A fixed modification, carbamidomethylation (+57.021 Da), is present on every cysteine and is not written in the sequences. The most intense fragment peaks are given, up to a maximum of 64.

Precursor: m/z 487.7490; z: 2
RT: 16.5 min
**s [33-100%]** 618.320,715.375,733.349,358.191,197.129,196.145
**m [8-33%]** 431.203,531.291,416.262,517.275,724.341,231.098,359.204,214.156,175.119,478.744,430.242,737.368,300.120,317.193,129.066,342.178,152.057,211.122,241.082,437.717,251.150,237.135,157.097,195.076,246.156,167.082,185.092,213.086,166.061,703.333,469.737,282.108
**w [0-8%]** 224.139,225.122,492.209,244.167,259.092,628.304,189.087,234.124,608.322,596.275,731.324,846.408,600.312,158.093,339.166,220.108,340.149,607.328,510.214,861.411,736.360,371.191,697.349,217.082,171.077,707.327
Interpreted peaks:
| m/z | ion |
|---|---|
| 158.093 | y1-NH3 |
| 175.119 | y1 |
| 214.156 | a2 |
| 224.139 | b2-H2O |
| 225.122 | b2-NH3 |
| 339.166 | b3-H2O |
| 340.149 | b3-NH3 |
| 342.178 | y3-NH3 |
| 359.204 | y3 |
| 430.242 | y4 |
| 478.744 | parent-H2O²⁺ |
| 517.275 | y5 |
| 600.312 | y6-H2O |
| 618.320 | y6 |
| 733.349 | y7 |
Ranked matches:
* QIDTSAPSR, 99%
Mods: none
Elemental formula: C39H67N13O16
Calculated mass: 973.4829 Da
Precursor error: +0.6 ppm
Explained intensity: 36%
Backbone bonds with an ion: 6 of 8
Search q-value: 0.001
Protein: ABC transporter, ATP-binding protein (BruAb1_1025, Q57DA9)
Residues: 267-275
Protein's organism: Brucella abortus
Measured neutral mass: 973.483 Da
Order taken from the database: Q1-I2, P7-S8
Probably co-isolated: EEPSDVAAR, charge 2, m/z 487.23; its peaks: y2 246.156, b2 259.092, y3 317.193, y4 416.262, y5 531.291, y7 715.375

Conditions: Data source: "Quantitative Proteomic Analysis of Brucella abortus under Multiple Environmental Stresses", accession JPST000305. The analysed material came from Brucella abortus. Sample details: strain: 104-M; material: cells. The digesting enzyme was trypsin. Analysis was carried out on Q Exactive.